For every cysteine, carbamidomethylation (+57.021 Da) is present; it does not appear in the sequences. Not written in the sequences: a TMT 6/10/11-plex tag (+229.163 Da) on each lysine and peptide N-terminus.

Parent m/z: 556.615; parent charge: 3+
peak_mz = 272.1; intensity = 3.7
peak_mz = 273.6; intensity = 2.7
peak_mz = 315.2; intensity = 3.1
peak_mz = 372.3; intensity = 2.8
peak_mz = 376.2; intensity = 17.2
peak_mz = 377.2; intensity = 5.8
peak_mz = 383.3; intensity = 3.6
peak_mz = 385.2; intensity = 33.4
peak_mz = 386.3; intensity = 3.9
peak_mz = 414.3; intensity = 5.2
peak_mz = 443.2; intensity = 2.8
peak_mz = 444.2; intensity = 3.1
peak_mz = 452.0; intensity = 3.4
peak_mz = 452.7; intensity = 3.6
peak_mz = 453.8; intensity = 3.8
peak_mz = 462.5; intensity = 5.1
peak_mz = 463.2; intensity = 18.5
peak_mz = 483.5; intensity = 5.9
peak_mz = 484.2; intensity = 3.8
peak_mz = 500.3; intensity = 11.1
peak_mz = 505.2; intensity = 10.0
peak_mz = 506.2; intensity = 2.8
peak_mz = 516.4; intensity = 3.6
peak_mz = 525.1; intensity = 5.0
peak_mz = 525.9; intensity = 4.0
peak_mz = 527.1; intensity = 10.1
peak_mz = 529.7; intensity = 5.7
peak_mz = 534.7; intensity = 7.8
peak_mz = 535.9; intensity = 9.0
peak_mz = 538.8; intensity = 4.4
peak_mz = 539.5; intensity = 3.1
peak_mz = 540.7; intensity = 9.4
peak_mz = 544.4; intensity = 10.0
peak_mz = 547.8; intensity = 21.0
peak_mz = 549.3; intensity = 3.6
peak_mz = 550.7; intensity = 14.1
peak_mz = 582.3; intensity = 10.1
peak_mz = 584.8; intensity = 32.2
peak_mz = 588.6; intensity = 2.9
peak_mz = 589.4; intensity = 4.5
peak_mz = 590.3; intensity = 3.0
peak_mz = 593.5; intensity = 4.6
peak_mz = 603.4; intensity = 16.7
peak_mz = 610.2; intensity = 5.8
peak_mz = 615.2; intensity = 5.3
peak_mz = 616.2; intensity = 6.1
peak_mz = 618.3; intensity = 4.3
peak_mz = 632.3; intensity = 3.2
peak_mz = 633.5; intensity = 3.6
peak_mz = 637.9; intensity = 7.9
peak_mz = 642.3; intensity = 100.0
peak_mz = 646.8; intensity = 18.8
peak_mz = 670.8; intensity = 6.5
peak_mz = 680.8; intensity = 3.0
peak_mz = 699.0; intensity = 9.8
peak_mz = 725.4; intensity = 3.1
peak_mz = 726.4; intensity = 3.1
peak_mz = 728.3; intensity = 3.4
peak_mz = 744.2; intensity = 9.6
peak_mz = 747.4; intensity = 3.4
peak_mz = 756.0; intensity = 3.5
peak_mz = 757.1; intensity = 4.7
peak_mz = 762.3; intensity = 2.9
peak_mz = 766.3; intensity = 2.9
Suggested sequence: RNENYFDDIPR (0.99)
Modified residues: only the fixed ones | Molecular formula: C70[13C]4H111N20[15N]O23 | Matched intensity: 26% | Species: Homo sapiens | Stretches of unproven order: R1-N4, P10-R11
Fragment annotation: [(385.2, "y3"), (584.8, "y9²⁺ or b7²⁺"), (463.2, "y7²⁺"), (550.7, "parent-H2O³⁺"), (500.3, "y4 or b2"), (527.1, "b6²⁺"), (699.0, "b9²⁺"), (615.2, "y5"), (272.1, "y2"), (762.3, "y6")]

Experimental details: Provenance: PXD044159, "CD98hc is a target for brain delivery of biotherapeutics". Sampled organism(s): Homo sapiens. The digesting enzyme was trypsin. MS/MS on Orbitrap Fusion, fragmentation by CID. Fragments were measured at unit resolution, so match them within 0.5 m/z.